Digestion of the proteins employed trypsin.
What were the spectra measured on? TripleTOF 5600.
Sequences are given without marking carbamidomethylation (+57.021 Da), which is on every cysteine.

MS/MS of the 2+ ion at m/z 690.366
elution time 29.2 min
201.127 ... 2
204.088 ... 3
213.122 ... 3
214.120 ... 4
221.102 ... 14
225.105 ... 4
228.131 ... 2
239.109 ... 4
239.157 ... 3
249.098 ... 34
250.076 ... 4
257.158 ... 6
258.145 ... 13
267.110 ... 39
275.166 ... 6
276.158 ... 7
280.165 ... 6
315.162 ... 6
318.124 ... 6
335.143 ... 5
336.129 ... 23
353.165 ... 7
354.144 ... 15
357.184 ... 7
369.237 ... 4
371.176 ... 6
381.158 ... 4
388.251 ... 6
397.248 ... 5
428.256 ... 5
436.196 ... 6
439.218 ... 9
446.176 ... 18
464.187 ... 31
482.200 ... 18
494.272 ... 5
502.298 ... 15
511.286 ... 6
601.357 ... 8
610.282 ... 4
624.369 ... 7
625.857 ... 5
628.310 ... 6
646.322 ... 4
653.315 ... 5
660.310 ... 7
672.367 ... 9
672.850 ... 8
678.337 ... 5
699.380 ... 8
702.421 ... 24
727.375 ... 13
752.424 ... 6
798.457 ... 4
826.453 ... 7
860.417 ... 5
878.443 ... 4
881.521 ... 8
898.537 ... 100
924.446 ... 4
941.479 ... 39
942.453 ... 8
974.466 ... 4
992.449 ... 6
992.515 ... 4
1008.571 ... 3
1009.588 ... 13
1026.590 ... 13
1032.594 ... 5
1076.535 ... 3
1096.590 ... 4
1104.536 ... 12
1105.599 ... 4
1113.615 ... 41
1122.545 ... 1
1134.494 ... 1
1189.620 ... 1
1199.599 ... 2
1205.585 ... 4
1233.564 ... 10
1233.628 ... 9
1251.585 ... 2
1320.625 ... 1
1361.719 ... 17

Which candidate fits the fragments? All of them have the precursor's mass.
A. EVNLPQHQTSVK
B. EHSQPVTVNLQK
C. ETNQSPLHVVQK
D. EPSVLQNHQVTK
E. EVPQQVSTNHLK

Result: B, EHSQPVTVNLQK.

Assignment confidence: secure, 99%
Matched peaks: 214.120 = internal VN, 249.098 = b2-H2O, 258.145 = y2-NH3, 267.110 = b2, 275.166 = y2, 336.129 = b3-H2O, 354.144 = b3, 388.251 = y3, 397.248 = internal PVTV, 464.187 = b4-H2O, 482.200 = b4, 502.298 = y4, 511.286 = internal PVTVN, 601.357 = y5, 624.369 = internal PVTVNL, 625.857 = y11^2+, 660.310 = b6-H2O, 702.421 = y6, 860.417 = b8-H2O, 878.443 = b8, 881.521 = y8-NH3, 898.537 = y8, 974.466 = b9-H2O, 1008.571 = y9-H2O, 1026.590 = y9, 1096.590 = y10-NH3, 1113.615 = y10, 1233.628 = b11